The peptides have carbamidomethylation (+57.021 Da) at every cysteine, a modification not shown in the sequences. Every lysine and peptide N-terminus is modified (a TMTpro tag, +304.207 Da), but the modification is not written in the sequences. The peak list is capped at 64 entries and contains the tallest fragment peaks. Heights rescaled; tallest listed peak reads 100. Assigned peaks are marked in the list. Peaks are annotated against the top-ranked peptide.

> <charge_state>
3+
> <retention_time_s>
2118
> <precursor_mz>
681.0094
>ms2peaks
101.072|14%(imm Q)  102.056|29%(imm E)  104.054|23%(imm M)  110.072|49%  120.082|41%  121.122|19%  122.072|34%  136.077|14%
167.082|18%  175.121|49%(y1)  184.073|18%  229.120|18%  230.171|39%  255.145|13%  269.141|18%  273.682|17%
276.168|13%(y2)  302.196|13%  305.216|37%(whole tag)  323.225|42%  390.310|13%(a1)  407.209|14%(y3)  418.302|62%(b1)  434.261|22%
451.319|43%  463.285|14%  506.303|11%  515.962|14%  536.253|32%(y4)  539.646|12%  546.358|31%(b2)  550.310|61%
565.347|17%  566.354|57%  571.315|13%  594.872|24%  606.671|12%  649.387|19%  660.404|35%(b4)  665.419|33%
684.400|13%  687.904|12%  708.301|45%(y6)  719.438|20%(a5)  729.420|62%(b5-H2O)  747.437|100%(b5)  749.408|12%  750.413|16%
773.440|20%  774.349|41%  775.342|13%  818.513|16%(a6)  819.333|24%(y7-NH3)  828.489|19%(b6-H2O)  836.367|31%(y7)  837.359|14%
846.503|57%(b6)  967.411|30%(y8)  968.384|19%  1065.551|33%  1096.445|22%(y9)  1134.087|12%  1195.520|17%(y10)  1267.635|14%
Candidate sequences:
1) IQGGSVVEMQGDEMTR [99%]
Mods: only the fixed ones
Calculated mass: 2039.9941 Da
Protein match: Isocitrate dehydrogenase [NADP] cytoplasmic (Idh1, O88844)
Position in protein: 5-20
Taxon: Mus musculus
Stretches of unproven order: G11-D12

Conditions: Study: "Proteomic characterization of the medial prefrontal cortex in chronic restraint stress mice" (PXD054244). The sample is from Mus musculus. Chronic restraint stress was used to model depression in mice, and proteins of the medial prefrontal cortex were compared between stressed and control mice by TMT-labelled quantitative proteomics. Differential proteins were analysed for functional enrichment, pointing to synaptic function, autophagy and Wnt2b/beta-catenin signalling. Sample details: material: medial prefrontal cortex. Proteolysis was carried out with trypsin. The spectra were recorded on Orbitrap Fusion Lumos.